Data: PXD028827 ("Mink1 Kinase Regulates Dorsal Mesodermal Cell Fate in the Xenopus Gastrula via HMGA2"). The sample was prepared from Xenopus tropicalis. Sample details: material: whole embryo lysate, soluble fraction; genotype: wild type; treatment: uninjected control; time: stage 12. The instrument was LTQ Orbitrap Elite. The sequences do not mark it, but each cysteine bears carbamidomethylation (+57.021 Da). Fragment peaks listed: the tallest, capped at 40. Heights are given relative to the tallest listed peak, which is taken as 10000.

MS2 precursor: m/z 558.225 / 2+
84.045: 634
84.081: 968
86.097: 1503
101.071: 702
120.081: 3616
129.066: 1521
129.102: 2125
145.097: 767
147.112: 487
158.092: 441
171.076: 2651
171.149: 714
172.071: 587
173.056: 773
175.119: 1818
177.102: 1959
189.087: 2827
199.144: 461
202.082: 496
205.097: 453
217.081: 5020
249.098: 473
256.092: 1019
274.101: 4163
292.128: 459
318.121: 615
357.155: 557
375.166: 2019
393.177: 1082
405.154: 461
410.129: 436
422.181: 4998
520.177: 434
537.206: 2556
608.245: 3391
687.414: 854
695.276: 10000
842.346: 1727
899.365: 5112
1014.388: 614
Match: TDGFSADSCR
Conf.: confident
PTMs: only the fixed ones
Bonds covered: 8 of 9
Precursor neutral mass: 1114.435 Da
Residues whose order the peaks leave open: S8-C9
Peak annotations: 695.276: y6+ | 899.365: y8+ | 217.081: b2+ | 422.181: y3+ | 274.101: b3+ | 120.081: imm(F) | 608.245: y5+ | 189.087: a2+ | 537.206: y4+ | 177.102: internal GF-CO | 175.119: y1+ | 842.346: y7+ | 256.092: b3-H2O+ | 173.056: internal DG | 318.121: y2-NH3+ | 1014.388: y9+ | 405.154: y3-NH3+ | 292.128: internal GFS | 205.097: internal GF | 158.092: y1-NH3+ | 520.177: y4-NH3+